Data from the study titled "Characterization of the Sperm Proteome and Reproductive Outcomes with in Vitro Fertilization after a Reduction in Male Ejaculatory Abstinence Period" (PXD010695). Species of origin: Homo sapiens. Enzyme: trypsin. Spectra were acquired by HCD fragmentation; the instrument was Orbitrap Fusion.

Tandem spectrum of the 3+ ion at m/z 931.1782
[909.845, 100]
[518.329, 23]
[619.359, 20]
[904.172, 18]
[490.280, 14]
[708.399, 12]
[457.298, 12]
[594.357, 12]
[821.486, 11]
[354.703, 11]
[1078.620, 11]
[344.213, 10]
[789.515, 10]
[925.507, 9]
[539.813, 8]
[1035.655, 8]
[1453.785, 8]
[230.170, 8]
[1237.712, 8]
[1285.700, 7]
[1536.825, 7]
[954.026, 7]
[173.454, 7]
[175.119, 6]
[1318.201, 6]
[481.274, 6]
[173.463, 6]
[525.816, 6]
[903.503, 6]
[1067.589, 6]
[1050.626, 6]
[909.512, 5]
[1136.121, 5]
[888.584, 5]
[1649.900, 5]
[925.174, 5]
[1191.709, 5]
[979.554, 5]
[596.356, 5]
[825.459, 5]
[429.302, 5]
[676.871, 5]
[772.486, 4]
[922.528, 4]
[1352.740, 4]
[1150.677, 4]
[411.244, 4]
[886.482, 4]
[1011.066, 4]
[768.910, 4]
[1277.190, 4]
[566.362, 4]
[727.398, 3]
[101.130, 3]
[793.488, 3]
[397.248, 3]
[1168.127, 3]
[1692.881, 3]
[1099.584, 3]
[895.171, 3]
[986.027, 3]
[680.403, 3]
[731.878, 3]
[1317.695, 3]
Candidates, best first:
  [TMT6plex]-NLHNITGVLM[Oxidation]TDSDFVSAVK[TMT6plex]R	99%
Modifications: a TMT 6/10/11-plex tag on the N-terminus, oxidation on M10 and a TMT 6/10/11-plex tag on K20
Calculated monoisotopic mass: 2790.5104 Da
Intensity explained: 82%
Bonds covered: 17 of 20
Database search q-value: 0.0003
From protein: A-kinase anchor protein 4 (AKAP4, Q5JQC9)
Position in protein: 389-409
Organism: Homo sapiens
Measured neutral mass: 2790.513 Da
Labelled peaks: 175.119 -> y(1), 789.515 -> y(5), 888.584 -> y(6), 1035.655 -> y(7), 518.329 -> y(7)^2, 1150.677 -> y(8), 1237.712 -> y(9), 619.359 -> y(9)^2, 1352.740 -> y(10), 676.871 -> y(10)^2, 1453.785 -> y(11), 727.398 -> y(11)^2, 986.027 -> y(16)^2, 1099.584 -> y(18)^2, 1168.127 -> y(19)^2, 344.213 -> b(1), 457.298 -> b(2), 594.357 -> b(3), 708.399 -> b(4), 354.703 -> b(4)^2, 821.486 -> b(5), 411.244 -> b(5)^2, 922.528 -> b(6), 979.554 -> b(7), 490.280 -> b(7)^2, 1078.620 -> b(8), 539.813 -> b(8)^2, 1191.709 -> b(9), 596.356 -> b(9)^2, 772.486 -> y(5)-NH3, 1536.825 -> y(12)-CH4SO, 1649.900 -> y(13)-CH4SO, 954.026 -> y(16)-CH4SO^2, 1067.589 -> y(18)-CH4SO^2, 1136.121 -> y(19)-CH4SO^2, 481.274 -> b(7)-H2O^2, 768.910 -> b(12)-H2O^2, 1692.881 -> b(14)-CH4SO, 429.302 -> a(2), 566.362 -> a(3), 680.403 -> a(4), 793.488 -> a(5), 1050.626 -> a(8), 909.845 -> prec-CH4SO^3, 925.174 -> prec-H2O^3, 925.507 -> prec-NH3^3, 230.170 -> intact tag